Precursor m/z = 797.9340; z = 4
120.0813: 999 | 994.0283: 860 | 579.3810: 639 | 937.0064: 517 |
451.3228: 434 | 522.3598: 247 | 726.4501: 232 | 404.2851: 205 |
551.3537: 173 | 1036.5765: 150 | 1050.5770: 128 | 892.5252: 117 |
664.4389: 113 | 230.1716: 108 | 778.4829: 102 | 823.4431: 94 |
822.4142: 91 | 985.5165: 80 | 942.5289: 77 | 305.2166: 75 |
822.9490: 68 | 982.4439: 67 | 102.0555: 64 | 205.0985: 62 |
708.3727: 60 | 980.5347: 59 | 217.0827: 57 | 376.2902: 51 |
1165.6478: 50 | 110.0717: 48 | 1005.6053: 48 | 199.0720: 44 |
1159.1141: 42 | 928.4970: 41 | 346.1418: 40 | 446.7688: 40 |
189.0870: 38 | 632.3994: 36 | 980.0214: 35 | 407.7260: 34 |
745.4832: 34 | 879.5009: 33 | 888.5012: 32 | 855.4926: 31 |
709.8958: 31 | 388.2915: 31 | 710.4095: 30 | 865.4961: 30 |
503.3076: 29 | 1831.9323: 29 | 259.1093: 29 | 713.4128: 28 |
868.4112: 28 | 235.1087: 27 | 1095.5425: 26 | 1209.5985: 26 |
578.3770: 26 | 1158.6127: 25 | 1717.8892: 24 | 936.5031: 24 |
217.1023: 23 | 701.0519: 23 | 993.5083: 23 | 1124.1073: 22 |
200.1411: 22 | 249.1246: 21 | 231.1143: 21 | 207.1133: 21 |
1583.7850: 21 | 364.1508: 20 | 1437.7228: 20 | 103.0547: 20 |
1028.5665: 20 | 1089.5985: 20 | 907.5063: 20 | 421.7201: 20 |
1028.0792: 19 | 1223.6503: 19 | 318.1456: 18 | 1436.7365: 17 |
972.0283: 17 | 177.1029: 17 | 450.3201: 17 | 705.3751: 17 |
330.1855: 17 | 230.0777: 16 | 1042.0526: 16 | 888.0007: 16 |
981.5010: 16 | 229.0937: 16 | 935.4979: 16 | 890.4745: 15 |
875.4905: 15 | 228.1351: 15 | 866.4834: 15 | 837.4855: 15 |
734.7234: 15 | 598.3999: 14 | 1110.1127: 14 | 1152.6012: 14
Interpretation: [TMTpro]-VFLNNLC[Carbamidomethyl]PRPEIDNIFSEFGAK[TMTpro]
Match confidence: 0.99
Calculated mass: 3187.6985 Da
Cleavages seen: 19 of 21
Protein match: 1-phosphatidylinositol 4,5-bisphosphate phosphodiesterase beta-1 (Plcb1, Q9Z1B3)
Protein positions: 214-235
Neutral mass: 3187.707 Da
Matched peaks:
  102.0555 imm E
  120.0813 imm F
  177.1029 FG-CO internal
  189.0870 SE-CO internal
  199.0720 SE-H2O internal
  200.1411 LN-CO internal
  205.0985 FG internal
  207.1133 FS-CO internal
  217.0827 SE internal
  228.1351 LN internal
  229.0937 NN internal
  230.0777 DN internal
  235.1087 FS internal
  305.2166 tag ion
  346.1418 FSE-H2O internal
  364.1508 FSE internal
  376.2902 a1
  404.2851 b1
  451.3228 y1
  522.3598 y2
  551.3537 b2
  579.3810 y3
  664.4389 b3
  708.3727 PRPEID internal
  709.8958 b9^2
  726.4501 y4
  778.4829 b4
  822.9490 b11^2
  837.4855 y5-H2O
  855.4926 y5
  879.5009 b12^2
  892.5252 b5
  928.4970 b13-NH3^2
  937.0064 b13^2
  942.5289 y6
  985.5165 b14-NH3^2
  994.0283 b14^2
  1005.6053 b6
  1042.0526 b15-NH3^2
  1050.5770 b15^2
  1089.5985 y7
  1124.1073 b16^2
  1158.6127 b17-H2O^2
  1159.1141 b17-NH3^2
  1165.6478 b7

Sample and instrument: Biological source: Mus musculus. The sample: material: medial prefrontal cortex. Digestion protease: trypsin. Measured on Orbitrap Fusion Lumos.